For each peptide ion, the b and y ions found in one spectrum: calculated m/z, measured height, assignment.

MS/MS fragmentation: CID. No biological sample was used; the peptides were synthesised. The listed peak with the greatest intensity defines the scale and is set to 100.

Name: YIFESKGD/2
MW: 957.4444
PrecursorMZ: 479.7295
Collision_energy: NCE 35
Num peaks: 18
191.066 1 y(2)
203.600 1 y(4)^2
268.122 1 y(5)^2
277.155 38 b(2)
319.161 1 y(3)
341.656 5 y(6)^2
384.700 1 b(6)^2
398.198 1 y(7)^2
406.193 6 y(4)
413.211 1 b(7)^2
424.223 4 b(3)
535.236 9 y(5)
553.266 3 b(4)
640.298 1 b(5)
682.304 100 y(6)
768.393 2 b(6)
795.388 2 y(7)
825.414 1 b(7)

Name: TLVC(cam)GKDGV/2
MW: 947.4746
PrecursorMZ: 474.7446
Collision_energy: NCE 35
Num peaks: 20
175.108 2 y(2)
215.139 59 b(2)
238.129 1 y(5)^2
290.135 5 y(3)
314.207 23 b(3)
318.145 2 y(6)^2
330.181 1 b(6)^2
367.679 81 y(7)^2
387.694 1 b(7)^2
416.205 10 b(8)^2
418.230 3 y(4)
424.221 7 y(8)^2
475.251 1 y(5)
531.260 1 b(5)
635.282 71 y(6)
659.354 6 b(6)
734.350 100 y(7)
774.381 2 b(7)
831.403 5 b(8)
847.434 1 y(8)

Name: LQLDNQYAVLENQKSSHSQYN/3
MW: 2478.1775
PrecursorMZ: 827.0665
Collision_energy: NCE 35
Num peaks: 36
242.150 47 b(2)
296.124 9 y(2)
324.640 5 y(5)^2
355.234 31 b(3)
368.156 2 y(6)^2
411.672 1 y(7)^2
424.183 4 y(3)
470.261 17 b(4)
511.215 13 y(4)
539.749 5 y(9)^2
584.304 10 b(5)
596.771 15 y(10)^2
648.274 12 y(5)
661.292 22 y(11)^2
712.362 18 b(6)
717.834 72 y(12)^2
735.306 16 y(6)
767.368 19 y(13)^2
802.887 61 y(14)^2
875.426 24 b(7)
884.418 100 y(15)^2
916.463 6 b(16)^2
946.463 11 b(8)
950.433 12 y(8)
1028.508 28 b(18)^2
1045.531 31 b(9)
1078.491 4 y(9)
1158.615 10 b(10)
1174.069 7 b(20)^2
1192.534 12 y(10)
1287.658 5 b(11)
1321.577 6 y(11)
1401.701 1 b(12)
1434.661 7 y(12)
1529.759 1 b(13)
1604.766 1 y(14)

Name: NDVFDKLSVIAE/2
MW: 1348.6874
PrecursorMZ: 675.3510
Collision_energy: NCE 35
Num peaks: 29
219.098 23 y(2)
230.077 6 b(2)
329.146 30 b(3)
332.182 21 y(3)
360.172 1 b(6)^2
380.234 1 y(7)^2
431.250 9 y(4)
460.230 1 b(8)^2
476.214 6 b(4)
509.764 14 b(9)^2
511.282 1 y(9)^2
518.282 7 y(5)
560.816 2 y(10)^2
566.306 65 b(10)^2
591.241 7 b(5)
601.824 100 b(11)^2
618.330 1 y(11)^2
631.366 5 y(6)
719.336 6 b(6)
759.461 6 y(7)
832.420 14 b(7)
874.488 28 y(8)
919.452 19 b(8)
1018.520 68 b(9)
1021.556 57 y(9)
1120.625 10 y(10)
1131.604 92 b(10)
1202.642 13 b(11)
1235.652 1 y(11)

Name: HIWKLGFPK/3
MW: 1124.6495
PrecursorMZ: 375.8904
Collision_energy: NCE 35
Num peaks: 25
147.113 20 y(1)
196.121 1 y(3)^2
219.118 1 b(3)^2
224.631 3 y(4)^2
244.166 28 y(2)
251.150 39 b(2)
281.173 57 y(5)^2
283.166 15 b(4)^2
339.708 61 b(5)^2
345.221 3 y(6)^2
368.219 7 b(6)^2
391.234 12 y(3)
437.230 25 b(3)
438.261 37 y(7)^2
441.753 16 b(7)^2
448.255 100 y(4)
490.279 37 b(8)^2
494.803 41 y(8)^2
561.340 46 y(5)
565.325 33 b(4)
678.409 1 b(5)
689.434 4 y(6)
735.430 1 b(6)
875.514 1 y(7)
882.498 1 b(7)